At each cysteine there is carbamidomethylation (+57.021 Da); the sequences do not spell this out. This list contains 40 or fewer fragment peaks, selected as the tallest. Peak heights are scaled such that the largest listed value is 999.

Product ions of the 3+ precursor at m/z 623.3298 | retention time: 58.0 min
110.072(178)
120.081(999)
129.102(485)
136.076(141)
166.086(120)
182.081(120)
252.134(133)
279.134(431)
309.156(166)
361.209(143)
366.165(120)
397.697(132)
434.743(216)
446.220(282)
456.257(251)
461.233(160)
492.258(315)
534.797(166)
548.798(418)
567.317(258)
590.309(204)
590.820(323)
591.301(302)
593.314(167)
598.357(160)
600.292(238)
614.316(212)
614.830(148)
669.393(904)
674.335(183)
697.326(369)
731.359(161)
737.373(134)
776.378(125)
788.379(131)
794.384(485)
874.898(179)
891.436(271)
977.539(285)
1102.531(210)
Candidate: KLADVAAPPGGPPPPHSPY (almost certain)
Calculated mass: 1866.9628 Da | Precursor mass error: +2.5 ppm | Bonds covered: 9 of 18 | Protein match: SRC kinase signaling inhibitor 1 (SRCIN1, Q9C0H9) | Species: Homo sapiens | Measured neutral mass: 1866.968 Da | Order taken from the database: K1-A6, P9-G11, P14-H16
Ion assignments:
| m/z | ion |
|---|---|
| 110.072 | Imm-H |
| 136.076 | Imm-Y |
| 182.081 | y_1 |
| 252.134 | internal PPG |
| 279.134 | y_2 |
| 309.156 | internal PPGG |
| 366.165 | y_3 |
| 397.697 | y_7 2+ |
| 446.220 | y_8 2+ |
| 598.357 | b_6 |
| 600.292 | y_12 2+ |
| 669.393 | b_7 |
| 697.326 | y_6 |
| 776.378 | y_7-H2O |
| 794.384 | y_7 |
| 891.436 | y_8 |
| 977.539 | b_11 |
| 1102.531 | y_11 |

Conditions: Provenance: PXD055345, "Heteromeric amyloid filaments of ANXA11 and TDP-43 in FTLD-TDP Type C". The sample is from Homo sapiens. Sarkosyl-insoluble filaments were extracted from cortex of individuals with FTLD-TDP Type C and analysed by chymotryptic peptide mass spectrometry. The aim was to identify the proteins that make up the filaments, including ANXA11 together with TDP-43. Runs are STAGE-tip peptide fractions from two individuals. Experimental condition: material: prefrontal cortex, sarkosyl-insoluble filament extract; clinical group: FTLD-TDP type C; extract: sarkosyl-insoluble, chymotrypsin digest; fraction: 4. Protein digestion was performed with chymotrypsin. The fragmentation method was HCD, and the measurements were made on Q Exactive Plus.